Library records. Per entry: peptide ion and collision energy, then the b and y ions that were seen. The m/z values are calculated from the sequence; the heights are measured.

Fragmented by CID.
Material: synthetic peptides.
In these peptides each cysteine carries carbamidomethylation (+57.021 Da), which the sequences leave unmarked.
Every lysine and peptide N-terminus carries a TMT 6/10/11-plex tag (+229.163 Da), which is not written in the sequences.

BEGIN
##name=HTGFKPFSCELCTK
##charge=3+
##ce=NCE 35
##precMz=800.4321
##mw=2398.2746
mz,Int.,Annotation
367.229,18,b1
375.723,1,y4 2+
376.276,13,y1
440.244,2,y5 2+
468.277,6,b2
477.323,16,y2
515.316,48,b5 2+
520.259,1,y6 2+
525.298,5,b3
563.775,3,y7 2+
637.354,54,y3
672.367,16,b4
680.893,9,b8 2+
685.836,6,y9 2+
750.438,50,y4
760.908,11,b9 2+
825.429,48,b10 2+
864.465,19,y10 2+
879.481,14,y5
881.971,30,b11 2+
937.999,10,y11 2+
961.987,6,b12 2+
966.510,32,y12 2+
1012.510,7,b13 2+
1017.034,100,y13 2+
1029.625,11,b5
1039.511,16,y6
1126.543,19,y7
1273.612,5,y8
1370.665,39,y9
1649.851,1,b10
END

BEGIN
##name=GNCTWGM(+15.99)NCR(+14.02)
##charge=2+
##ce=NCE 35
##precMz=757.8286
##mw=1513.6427
mz,Int.,Annotation
287.192,8,b1
349.165,7,y2
401.235,19,b2
463.208,11,y3
557.715,3,y8 2+
561.265,27,b3
610.244,6,y4
614.736,4,y9 2+
662.313,48,b4
667.265,100,y5
848.392,84,b5
853.344,22,y6
905.414,30,b6
954.392,11,y7
1052.449,19,b7
1114.423,9,y8
1166.492,14,b8
1228.466,7,y9
1326.523,18,b9
END

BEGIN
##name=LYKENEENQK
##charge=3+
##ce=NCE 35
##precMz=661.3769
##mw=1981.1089
mz,Int.,Annotation
343.254,12,b1
376.276,26,y1
432.291,9,b3 2+
495.756,4,y6 2+
496.813,32,b4 2+
504.334,16,y2
506.318,9,b2
553.834,40,b5 2+
560.278,2,y7 2+
618.377,100,y3
682.877,42,b7 2+
738.907,11,y8 2+
739.898,26,b8 2+
747.420,26,y4
803.927,30,b9 2+
820.438,56,y9 2+
863.576,4,b3
876.462,44,y5
990.505,18,y6
992.618,4,b4
1106.661,2,b5
1119.548,5,y7
1235.704,2,b6
END

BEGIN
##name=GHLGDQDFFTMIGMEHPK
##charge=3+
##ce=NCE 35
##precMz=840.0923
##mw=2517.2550
mz,Int.,Annotation
287.192,2,b1
305.697,4,y3 2+
376.276,54,y1
419.224,4,b6 2+
424.251,4,b2
435.739,4,y5 2+
464.250,9,y6 2+
473.328,100,y2
476.738,33,b7 2+
537.335,7,b3
550.272,20,b8 2+
594.356,2,b4
610.387,26,y3
623.806,20,b9 2+
636.836,7,y9 2+
674.330,39,b10 2+
709.383,26,b5
710.370,9,y10 2+
739.430,22,y4
739.850,15,b11 2+
783.904,4,y11 2+
796.392,17,b12 2+
824.903,20,b13 2+
870.471,9,y5
890.423,7,b14 2+
905.447,9,y13 2+
927.492,41,y6
952.469,11,b7
954.945,37,b15 2+
962.960,2,y14 2+
991.471,4,y15 2+
1023.474,39,b16 2+
1040.576,13,y7
1099.537,7,b8
1171.616,4,y8
1246.605,7,b9
1272.664,4,y9
1478.694,4,b11
1591.778,4,b12
1908.882,4,b15
END

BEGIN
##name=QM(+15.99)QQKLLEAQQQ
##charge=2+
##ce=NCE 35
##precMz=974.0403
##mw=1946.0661
mz,Int.,Annotation
358.229,5,b1
474.231,2,y4
505.264,2,b2
603.273,2,y5
616.365,7,b6 2+
633.323,2,b3
672.907,12,b7 2+
716.357,4,y6
737.429,46,b8 2+
761.381,3,b4
772.947,25,b9 2+
829.441,5,y7
836.976,50,b10 2+
901.006,100,b11 2+
1118.639,6,b5
1186.699,6,y8
1231.723,6,b6
1314.758,3,y9
1344.807,9,b7
1442.816,2,y10
1473.850,6,b8
1544.887,5,b9
1589.852,1,y11
1672.946,3,b10
END